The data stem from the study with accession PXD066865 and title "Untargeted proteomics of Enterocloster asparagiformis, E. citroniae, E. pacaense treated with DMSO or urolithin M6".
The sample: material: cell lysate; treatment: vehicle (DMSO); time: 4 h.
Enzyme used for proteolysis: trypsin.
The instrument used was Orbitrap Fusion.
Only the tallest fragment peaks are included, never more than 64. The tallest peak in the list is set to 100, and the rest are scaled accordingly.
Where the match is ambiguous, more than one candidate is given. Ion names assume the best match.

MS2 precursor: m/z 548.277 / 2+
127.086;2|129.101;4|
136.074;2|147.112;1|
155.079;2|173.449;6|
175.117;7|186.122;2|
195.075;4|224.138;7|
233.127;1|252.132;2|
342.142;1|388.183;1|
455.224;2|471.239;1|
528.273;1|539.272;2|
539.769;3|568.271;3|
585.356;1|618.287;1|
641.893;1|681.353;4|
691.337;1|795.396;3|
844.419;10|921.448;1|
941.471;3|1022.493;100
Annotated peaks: 175.117: y1+, 568.271: y4+, 681.353: y5+, 795.396: y6+, 186.122: b2+, 528.273: b5+, 539.272: precursor-H2O++
Possible peptides:
1) KGDNILEIR plus a calcium ion in place of two protons (+37.947 Da), site not determined (confidence 40%)
2) other (confidence 60%)
Observed mass: 1094.539 Da